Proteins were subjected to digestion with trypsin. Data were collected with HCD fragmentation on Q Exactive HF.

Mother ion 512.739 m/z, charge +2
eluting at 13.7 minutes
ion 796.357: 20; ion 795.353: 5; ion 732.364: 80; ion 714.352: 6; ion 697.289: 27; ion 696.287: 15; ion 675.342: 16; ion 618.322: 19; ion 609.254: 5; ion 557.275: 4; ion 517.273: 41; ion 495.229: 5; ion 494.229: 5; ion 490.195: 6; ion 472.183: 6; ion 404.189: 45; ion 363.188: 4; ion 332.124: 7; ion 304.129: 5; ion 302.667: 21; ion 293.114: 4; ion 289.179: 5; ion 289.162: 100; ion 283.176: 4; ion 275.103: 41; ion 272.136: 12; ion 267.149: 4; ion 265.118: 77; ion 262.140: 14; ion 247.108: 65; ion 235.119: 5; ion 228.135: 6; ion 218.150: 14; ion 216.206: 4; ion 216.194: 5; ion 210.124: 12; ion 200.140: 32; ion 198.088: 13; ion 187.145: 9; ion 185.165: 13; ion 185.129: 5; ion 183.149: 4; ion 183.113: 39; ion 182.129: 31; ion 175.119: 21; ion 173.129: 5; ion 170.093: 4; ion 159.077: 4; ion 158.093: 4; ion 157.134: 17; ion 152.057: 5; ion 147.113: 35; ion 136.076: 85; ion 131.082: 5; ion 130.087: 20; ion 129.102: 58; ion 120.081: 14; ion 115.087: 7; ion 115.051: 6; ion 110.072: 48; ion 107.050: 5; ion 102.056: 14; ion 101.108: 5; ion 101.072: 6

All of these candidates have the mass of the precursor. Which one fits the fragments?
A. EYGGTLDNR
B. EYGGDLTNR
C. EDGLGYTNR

A = EYGGTLDNR. Matched fragment ions of the b and y series: 8 for A, 6 for B and 2 for C.

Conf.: 99%
Ion assignments: 102.056 is a1; 115.051 is internal-GG; 131.082 is internal-GT-CO; 136.076 is imm(Y); 158.093 is y1-NH3; 159.077 is internal-GT; 175.119 is y1; 265.118 is a2; 272.136 is y2-NH3; 275.103 is b2-H2O; 289.162 is y2; 293.114 is b2; 332.124 is b3-H2O; 404.189 is y3; 490.195 is b5-H2O; 517.273 is y4; 618.322 is y5; 675.342 is y6; 714.352 is y7-H2O; 732.364 is y7